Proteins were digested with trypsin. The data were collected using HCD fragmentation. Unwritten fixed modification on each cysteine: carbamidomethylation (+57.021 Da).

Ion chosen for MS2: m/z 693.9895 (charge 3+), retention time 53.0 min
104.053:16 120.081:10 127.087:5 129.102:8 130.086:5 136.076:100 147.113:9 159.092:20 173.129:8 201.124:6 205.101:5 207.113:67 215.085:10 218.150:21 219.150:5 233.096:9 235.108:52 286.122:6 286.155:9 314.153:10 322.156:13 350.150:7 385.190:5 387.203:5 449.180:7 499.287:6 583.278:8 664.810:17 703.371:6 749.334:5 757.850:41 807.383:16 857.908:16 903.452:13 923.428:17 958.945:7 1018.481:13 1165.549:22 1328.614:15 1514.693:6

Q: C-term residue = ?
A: Lysine, K.

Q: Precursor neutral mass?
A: 2078.947 Da, found by subtracting 1.00728 from the m/z and multiplying the difference by 3.

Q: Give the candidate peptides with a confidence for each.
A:
1. YAMTVWYFDAEERAEAK [99%]

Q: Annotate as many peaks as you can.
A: [(104.053, "M immonium"), (120.081, "F immonium"), (129.102, "y1-18"), (130.086, "y1-17"), (136.076, "Y immonium"), (147.113, "y1"), (159.092, "W immonium"), (201.124, "y2-17"), (205.101, "int MT-28"), (207.113, "a2"), (215.085, "int MT-18"), (218.150, "y2"), (233.096, "int MT"), (235.108, "b2"), (286.155, "int VW"), (322.156, "int WY-28"), (350.150, "int WY"), (387.203, "int TVW"), (583.278, "y10^2+"), (664.810, "y11^2+"), (703.371, "y6"), (749.334, "y12-17^2+"), (757.850, "y12^2+"), (807.383, "y13^2+"), (857.908, "y14^2+"), (903.452, "y8"), (923.428, "y15^2+"), (958.945, "y16^2+"), (1018.481, "y9"), (1165.549, "y10"), (1328.614, "y11"), (1514.693, "y12")]

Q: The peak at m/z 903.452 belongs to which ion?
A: Identity of m/z 903.452: y8 - the last 8 residues (AEERAEAK), charge 1+.